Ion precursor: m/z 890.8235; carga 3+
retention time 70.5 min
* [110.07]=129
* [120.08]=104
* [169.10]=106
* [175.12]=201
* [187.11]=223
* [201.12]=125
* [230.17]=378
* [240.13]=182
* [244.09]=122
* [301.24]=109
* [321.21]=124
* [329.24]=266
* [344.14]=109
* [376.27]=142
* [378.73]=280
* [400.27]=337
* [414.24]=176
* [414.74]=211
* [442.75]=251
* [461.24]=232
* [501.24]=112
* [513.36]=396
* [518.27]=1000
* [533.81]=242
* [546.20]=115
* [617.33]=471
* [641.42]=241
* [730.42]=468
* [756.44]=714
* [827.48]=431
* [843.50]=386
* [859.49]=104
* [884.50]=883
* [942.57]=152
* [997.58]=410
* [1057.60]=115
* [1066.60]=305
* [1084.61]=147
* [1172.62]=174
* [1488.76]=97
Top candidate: [+229.1629]-VALQDAGLSVSDIDDVILVGGQTR (firm)
Modified residues: a TMT 6/10/11-plex tag on the N-terminus; Chemical formula: C112[13C]4H197N30[15N]O40; Error: +1.8 ppm; Explained intensity: 80%; Backbone bonds with an ion: 18 of 23; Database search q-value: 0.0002; Order taken from the database: V10-I13, G21-T23
Labelled peaks:
* 518.27 = y5
* 884.50 = b7
* 756.44 = b5
* 617.33 = y6
* 730.42 = y7
* 827.48 = b6
* 997.58 = b8
* 513.36 = b3
* 843.50 = y8
* 230.17 = intact tag
* 400.27 = b2
* 1066.60 = b9-18
* 329.24 = b1
* 641.42 = b4
* 461.24 = y4
* 187.11 = internal SV
* 175.12 = y1
* 1172.62 = y11
* 942.57 = y9
* 1084.61 = b9
* 201.12 = internal LS
* 244.09 = internal QD
* 1057.60 = y10
* 501.24 = y5-17
* 301.24 = a1
* 344.14 = internal DID
* 169.10 = internal SV-18

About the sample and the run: enzyme=trypsin.